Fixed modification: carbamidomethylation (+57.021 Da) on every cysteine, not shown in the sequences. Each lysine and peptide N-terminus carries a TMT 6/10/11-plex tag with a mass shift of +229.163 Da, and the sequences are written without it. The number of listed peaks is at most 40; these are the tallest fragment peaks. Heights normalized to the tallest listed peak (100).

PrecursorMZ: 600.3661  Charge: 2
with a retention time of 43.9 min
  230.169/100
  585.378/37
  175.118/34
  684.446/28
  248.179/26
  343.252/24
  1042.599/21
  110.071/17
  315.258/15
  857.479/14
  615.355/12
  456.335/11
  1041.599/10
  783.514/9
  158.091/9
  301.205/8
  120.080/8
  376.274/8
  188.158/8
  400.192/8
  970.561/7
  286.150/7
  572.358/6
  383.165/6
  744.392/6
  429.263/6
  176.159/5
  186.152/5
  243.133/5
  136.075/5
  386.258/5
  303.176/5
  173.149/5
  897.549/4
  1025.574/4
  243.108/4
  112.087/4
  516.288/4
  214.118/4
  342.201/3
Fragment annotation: y1 = 175.118 | y2 = 303.176 | y4 = 516.288 | y5 = 615.355 | y6 = 744.392 | y7 = 857.479 | b1 = 343.252 | b2 = 456.335 | b3 = 585.378 | b4 = 684.446 | b5 = 783.514 | b6 = 897.549 | y1-NH3 = 158.091 | y2-NH3 = 286.150 | y3-NH3 = 400.192 | a1 = 315.258 | int VN = 214.118 | int NQ = 243.108 | int LE = 243.133 | int LEV = 342.201 | R-NH3 immonium = 112.087 | whole tag = 230.169
Sequence: LLEVVNQR
Confidence: 99%
Modifications: only the fixed ones; Mass error: -5.0 ppm; Backbone bonds with an ion: 7 of 7; From protein: [F-actin]-monooxygenase MICAL1 (Mical1, Q8VDP3); Protein positions: 1024-1031; Measured neutral mass: 1198.718 Da

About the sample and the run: Material from Mus musculus was analysed. Protease: trypsin. Instrument used: Q Exactive Plus. Fragmentation used: HCD.